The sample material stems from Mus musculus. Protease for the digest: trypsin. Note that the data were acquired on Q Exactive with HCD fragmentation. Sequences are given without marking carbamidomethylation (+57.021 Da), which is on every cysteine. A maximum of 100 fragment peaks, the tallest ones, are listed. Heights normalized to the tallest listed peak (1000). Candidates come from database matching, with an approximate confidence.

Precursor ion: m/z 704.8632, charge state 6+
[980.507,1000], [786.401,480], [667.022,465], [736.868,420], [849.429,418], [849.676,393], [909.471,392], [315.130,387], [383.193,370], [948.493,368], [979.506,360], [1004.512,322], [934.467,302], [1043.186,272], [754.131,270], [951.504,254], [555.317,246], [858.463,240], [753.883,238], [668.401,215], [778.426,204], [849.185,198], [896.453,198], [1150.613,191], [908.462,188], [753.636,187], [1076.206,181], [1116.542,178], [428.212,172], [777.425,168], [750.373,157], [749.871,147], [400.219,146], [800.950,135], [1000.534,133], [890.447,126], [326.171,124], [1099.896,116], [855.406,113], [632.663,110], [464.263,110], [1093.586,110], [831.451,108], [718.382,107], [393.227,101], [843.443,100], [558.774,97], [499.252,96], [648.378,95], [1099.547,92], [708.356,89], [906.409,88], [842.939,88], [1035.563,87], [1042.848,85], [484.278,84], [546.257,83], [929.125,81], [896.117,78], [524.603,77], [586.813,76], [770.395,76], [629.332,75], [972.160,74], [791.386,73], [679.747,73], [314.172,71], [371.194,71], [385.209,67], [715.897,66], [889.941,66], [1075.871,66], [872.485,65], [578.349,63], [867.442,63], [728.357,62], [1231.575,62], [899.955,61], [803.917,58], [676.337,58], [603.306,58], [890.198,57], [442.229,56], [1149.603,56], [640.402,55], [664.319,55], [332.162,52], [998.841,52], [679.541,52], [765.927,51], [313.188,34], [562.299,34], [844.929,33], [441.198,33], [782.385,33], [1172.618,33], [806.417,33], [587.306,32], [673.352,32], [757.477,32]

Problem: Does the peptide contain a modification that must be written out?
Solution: None.

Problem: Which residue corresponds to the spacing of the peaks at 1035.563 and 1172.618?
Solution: The difference is 137.055, which corresponds to histidine (H), residue mass 137.059.

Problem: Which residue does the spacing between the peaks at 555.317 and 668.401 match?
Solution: With a residue mass of 113.084, leucine or isoleucine (L/I) matches the gap of 113.084.

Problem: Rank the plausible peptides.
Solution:
* AIAELGIYPAVDPLDSTSRIMDPNIVGNEHYDVARGVQK (very high, 98%)

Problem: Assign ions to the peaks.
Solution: int. IAE = 314.172 | int. DPL = 326.171 | int. YPA = 332.162 | int. AELG = 371.194 | int. PAVD = 383.193 | b4 = 385.209 | int. DPLD = 441.198 | y14+++ = 524.603 | b6 = 555.317 | y15+++ = 562.299 | y10++ = 586.813 | y17+++ = 632.663 | a7 = 640.402 | b7 = 668.401 | y12++ = 708.356 | y13-NH3++ = 728.357 | y13++ = 736.868 | y7 = 757.477 | y14++ = 786.401 | y15++ = 842.939 | y15++ iso1 = 843.443 | y24+++ = 896.117 | y24+++ iso1 = 896.453 | y16++ = 899.955 | y25+++ = 934.467 | y17++ = 948.493 | y26+++ = 972.160 | y27+++ = 1004.512 | y9 = 1035.563 | y28+++ = 1042.848 | y28+++ iso1 = 1043.186 | y29+++ = 1075.871 | y29+++ iso1 = 1076.206 | y30+++ = 1099.547 | y10 = 1172.618
Likely co-fragmented peptide: DAAGIAMEAIAFAR/2 at m/z 703.86, with b4 = 315.130 | y3 = 393.227 | b5 = 428.212 | y4 = 464.263 | b6 = 499.252 | y7 = 777.425 | y8 = 908.462 | y9 = 979.506 | y11 = 1149.603